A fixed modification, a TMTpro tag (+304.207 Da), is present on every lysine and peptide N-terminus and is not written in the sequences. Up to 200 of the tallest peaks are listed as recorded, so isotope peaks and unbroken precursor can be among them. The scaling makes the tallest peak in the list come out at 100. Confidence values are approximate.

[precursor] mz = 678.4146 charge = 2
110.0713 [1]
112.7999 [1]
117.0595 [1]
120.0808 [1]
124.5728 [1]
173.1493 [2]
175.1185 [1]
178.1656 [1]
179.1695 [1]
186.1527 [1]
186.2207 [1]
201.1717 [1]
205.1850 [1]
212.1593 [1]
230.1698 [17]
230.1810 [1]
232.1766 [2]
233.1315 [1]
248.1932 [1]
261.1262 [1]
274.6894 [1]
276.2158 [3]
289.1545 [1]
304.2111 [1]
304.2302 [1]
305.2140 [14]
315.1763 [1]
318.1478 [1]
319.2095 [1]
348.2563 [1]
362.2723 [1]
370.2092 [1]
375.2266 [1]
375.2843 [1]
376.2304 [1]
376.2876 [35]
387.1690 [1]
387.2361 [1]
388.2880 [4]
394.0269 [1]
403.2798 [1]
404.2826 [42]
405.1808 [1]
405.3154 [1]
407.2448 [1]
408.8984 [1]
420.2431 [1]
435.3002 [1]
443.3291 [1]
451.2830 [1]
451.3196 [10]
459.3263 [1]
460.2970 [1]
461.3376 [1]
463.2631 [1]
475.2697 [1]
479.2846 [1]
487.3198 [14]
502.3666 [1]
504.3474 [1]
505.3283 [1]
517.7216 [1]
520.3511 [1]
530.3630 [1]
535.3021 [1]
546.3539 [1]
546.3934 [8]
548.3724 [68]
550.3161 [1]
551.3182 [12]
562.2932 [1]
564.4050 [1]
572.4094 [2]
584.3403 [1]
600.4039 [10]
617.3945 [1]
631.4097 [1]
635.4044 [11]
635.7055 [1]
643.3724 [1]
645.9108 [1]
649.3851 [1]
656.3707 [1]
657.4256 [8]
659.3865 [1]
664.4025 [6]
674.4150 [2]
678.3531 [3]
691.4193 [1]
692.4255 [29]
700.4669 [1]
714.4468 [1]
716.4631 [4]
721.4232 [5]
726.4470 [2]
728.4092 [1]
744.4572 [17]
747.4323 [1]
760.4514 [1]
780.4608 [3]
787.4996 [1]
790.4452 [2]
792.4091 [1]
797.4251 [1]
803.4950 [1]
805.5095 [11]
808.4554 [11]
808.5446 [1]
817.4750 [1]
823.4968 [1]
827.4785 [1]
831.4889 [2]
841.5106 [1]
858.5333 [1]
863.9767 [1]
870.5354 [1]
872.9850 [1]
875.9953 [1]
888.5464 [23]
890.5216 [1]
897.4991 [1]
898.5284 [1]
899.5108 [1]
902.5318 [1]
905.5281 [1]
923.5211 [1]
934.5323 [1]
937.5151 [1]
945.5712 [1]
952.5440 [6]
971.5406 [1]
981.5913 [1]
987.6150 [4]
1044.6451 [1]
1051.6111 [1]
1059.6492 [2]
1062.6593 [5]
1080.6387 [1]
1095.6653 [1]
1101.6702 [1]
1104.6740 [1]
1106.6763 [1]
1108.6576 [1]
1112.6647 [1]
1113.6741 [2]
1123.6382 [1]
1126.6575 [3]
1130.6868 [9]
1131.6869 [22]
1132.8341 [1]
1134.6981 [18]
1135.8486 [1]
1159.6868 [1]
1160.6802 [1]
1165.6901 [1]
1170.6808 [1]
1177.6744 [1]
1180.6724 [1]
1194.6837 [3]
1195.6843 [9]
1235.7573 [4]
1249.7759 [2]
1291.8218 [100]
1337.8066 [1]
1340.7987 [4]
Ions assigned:
451.32 y1 +K
548.37 y2 +P
635.40 y3 +S
692.43 y4 +G
805.51 y5 +I
952.54 y6 +M[Oxidation]
404.28 b1 +V
551.32 b2 +M[Oxidation]
664.40 b3 +I
721.42 b4 +G
808.46 b5 +S
530.36 y2-18
617.39 y3-18
674.42 y4-18
787.50 y5-18
888.55 y6-64
934.53 y6-18
487.32 b2-64
600.40 b3-64
657.43 b4-64
744.46 b5-64
790.45 b5-18
841.51 b6-64
376.29 a1
780.46 a5
233.13 internal-M[Oxidation]I-28
261.13 internal-M[Oxidation]I
318.15 internal-M[Oxidation]IG
405.18 internal-M[Oxidation]IGS
305.21 intact tag
Assignment: VM[Oxidation]IGSPK
Posterior probability: 0.99
Alternative assignments: none in contention
Chemical formula: C48[13C]14H108N10[15N]4O16S; Precursor error: +0.5 ppm; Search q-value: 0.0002; Observed mass: 1354.815 Da; Residues the ladder does not order: none

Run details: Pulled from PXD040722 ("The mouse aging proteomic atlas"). Material from Mus musculus was analysed. Proteomic atlas of aging across eight mouse tissues (aorta, brain, heart, kidney, liver, lung, gastrocnemius muscle, abdominal skin) from male mice aged 6, 15, 24 and 30 months, with 4 biological replicates per age. Whole-tissue lysates and, for five tissues, a low-soluble protein-enriched fraction were analysed with TMT16plex labelling, so each multiplexed run combines all ages. Sample details: strain: C57BL/6J; genotype: wild type; mixed in run: ages 6, 15, 24 and 30 months. The proteins had been digested by trypsin. These spectra were measured on Orbitrap Fusion Lumos.